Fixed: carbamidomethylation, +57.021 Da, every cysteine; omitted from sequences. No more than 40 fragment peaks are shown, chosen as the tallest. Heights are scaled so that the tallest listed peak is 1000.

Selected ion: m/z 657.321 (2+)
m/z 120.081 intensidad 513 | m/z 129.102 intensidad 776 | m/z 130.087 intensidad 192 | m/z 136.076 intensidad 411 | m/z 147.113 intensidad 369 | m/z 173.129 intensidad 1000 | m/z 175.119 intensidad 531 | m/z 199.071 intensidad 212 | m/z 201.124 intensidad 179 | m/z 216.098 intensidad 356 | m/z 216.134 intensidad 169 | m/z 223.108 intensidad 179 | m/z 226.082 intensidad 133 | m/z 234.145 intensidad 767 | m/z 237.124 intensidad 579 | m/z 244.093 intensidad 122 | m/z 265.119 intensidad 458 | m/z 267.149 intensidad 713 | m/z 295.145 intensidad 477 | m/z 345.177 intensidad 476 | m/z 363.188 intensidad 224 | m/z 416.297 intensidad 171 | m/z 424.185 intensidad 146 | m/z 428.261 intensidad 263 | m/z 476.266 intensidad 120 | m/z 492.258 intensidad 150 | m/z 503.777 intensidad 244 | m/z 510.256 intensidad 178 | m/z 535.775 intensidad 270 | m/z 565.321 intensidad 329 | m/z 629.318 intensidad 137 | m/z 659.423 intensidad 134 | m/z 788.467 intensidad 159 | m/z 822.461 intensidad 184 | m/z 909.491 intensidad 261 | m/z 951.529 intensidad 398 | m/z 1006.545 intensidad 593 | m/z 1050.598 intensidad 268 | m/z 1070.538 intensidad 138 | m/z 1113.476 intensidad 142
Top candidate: NEPSGSLHGIM(+15.99)R
Est. probability: 90%
PTMs: oxidation on M11
Share of listed intensity explained: 30%
Bond coverage: 4 of 11
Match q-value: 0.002
Protein's organism: Treponema denticola
Precursor neutral mass: 1312.627 Da
Order taken from the database: N1-E2, P3-L7, G9-M11
Fragment assignments: {"175.12": "y1", "492.26": "y4", "629.32": "y5", "1070.54": "y10", "535.78": "y10++", "244.09": "b2", "428.26": "y4-CH4SO", "565.32": "y5-CH4SO", "363.19": "y6-NH3++", "822.46": "y8-CH4SO", "909.49": "y9-CH4SO", "1006.55": "y10-CH4SO", "503.78": "y10-CH4SO++", "226.08": "b2-H2O", "216.10": "a2"}
Likely interfering peptide: TYVYEKDKLR, 2+, precursor 657.86. Ions: b2 265.12, y3 416.30, y5 659.42, y6 788.47, y7 951.53, y8 1050.60

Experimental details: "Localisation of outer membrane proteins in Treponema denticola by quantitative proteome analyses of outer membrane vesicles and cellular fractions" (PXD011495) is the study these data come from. Organism: Treponema denticola ATCC 35405. Experimental condition: strain: ATCC 35405. The digestion used trypsin. Spectra were acquired by HCD fragmentation; the instrument was Q Exactive.